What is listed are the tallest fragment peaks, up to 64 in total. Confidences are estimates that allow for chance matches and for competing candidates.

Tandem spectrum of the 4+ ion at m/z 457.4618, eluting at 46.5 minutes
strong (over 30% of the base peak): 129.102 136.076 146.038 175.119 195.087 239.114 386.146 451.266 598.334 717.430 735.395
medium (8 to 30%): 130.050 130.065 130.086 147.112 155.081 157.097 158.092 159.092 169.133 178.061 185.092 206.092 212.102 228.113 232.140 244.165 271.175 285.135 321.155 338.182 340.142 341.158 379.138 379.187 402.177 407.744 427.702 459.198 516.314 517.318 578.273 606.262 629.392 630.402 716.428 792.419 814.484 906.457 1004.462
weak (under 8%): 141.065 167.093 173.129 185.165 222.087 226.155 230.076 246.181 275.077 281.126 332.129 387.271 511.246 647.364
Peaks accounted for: y1 +R at 175.12, y2 +Y at 338.18, y3 +L at 451.27, y4 +F at 598.33, y5 +H at 735.40, y6 +G at 792.42, y7 +N at 906.46, y8^2 +D at 511.25, b2 +TH at 239.11, b3 +Y at 402.18, b4 +G at 459.20, b5 +F at 606.26, y1-NH3 at 158.09, y2-NH3 at 321.16, y8-NH3 at 1004.46, a5 at 578.27, int. GH-CO at 167.09, int. GH at 195.09, int. DN at 230.08, int. HF at 285.14, Imm-Y at 136.08
Top hit: THYGFEADNGHFLYR
Conf.: 0.99
Runners-up: none close
Mass error: +0.5 ppm
Explained intensity: 49%
Bond coverage: 12 of 14
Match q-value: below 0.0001
Protein: DUF1349 domain-containing protein (BG04_3049, A0A0B6AQD7)
Species: Priestia megaterium
Observed mass: 1825.818 Da
Residues whose order the peaks leave open: T1-H2, E6-A7

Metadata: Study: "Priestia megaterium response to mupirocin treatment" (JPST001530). The sample was obtained from Priestia megaterium NBRC 15308 = ATCC 14581. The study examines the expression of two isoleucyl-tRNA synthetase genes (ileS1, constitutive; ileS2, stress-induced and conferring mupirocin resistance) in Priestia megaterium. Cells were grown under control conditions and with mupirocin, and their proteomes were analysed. Conditions of this sample: strain: NBRC 15308 (ATCC 14581). Cleaved with trypsin. Tandem mass spectra were obtained on Q Exactive.